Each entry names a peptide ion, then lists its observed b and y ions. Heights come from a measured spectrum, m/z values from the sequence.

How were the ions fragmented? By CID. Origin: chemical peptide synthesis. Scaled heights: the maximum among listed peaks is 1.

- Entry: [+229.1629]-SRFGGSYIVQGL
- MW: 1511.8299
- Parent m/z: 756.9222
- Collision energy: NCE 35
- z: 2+
317.202/0.03 [b1]
411.227/0.01 [b6++]
416.250/0.02 [y4]
473.303/0.02 [b2]
492.759/0.14 [b7++]
549.301/0.41 [b8++]
598.825/0.59 [y11++]
620.372/0.01 [b3]
662.864/1.00 [b10++]
677.393/0.04 [b4]
691.375/0.75 [b11++]
692.398/0.04 [y6]
734.415/0.06 [b5]
821.447/0.02 [b6]
984.510/0.09 [b7]
1097.594/0.23 [b8]
1196.662/0.36 [b9]
1324.721/0.02 [b10]
//

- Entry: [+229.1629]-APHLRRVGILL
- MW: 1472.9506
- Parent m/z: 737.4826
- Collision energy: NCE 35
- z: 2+
301.207/0.55 [b1]
335.734/0.01 [y6++]
358.270/0.08 [y3]
398.260/0.03 [b2]
415.292/0.03 [y4]
480.806/0.26 [b6++]
514.360/0.06 [y5]
530.341/0.10 [b7++]
535.319/0.15 [b3]
558.851/0.28 [b8++]
587.383/0.74 [y10++]
615.393/0.69 [b9++]
648.403/0.14 [b4]
670.461/0.35 [y6]
671.935/1.00 [b10++]
804.504/0.17 [b5]
826.562/0.08 [y7]
939.646/0.08 [y8]
960.605/0.02 [b6]
1059.674/0.05 [b7]
1076.705/0.02 [y9]
1116.695/0.08 [b8]
1173.758/0.15 [y10]
1229.779/0.01 [b9]
//

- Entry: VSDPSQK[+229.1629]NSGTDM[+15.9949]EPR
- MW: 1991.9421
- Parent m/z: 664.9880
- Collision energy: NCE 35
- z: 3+
272.172/0.26 [y2]
302.135/0.05 [b3]
401.214/0.05 [y3]
486.219/0.64 [b5]
511.714/0.08 [y9++]
543.293/0.54 [b8++]
548.250/0.23 [y4]
586.809/0.44 [b9++]
614.278/0.18 [b6]
615.320/0.23 [b10++]
690.343/0.56 [y10++]
723.357/0.13 [b12++]
754.372/0.28 [y11++]
764.324/0.13 [y6]
797.888/0.21 [y12++]
821.346/0.44 [y7]
846.415/1.00 [y13++]
861.396/0.26 [b14++]
903.928/0.21 [y14++]
908.378/0.28 [y8]
909.922/0.08 [b15++]
947.444/0.13 [y15++]
971.536/0.05 [b7]
1022.421/0.36 [y9]
1172.611/0.03 [b9]
//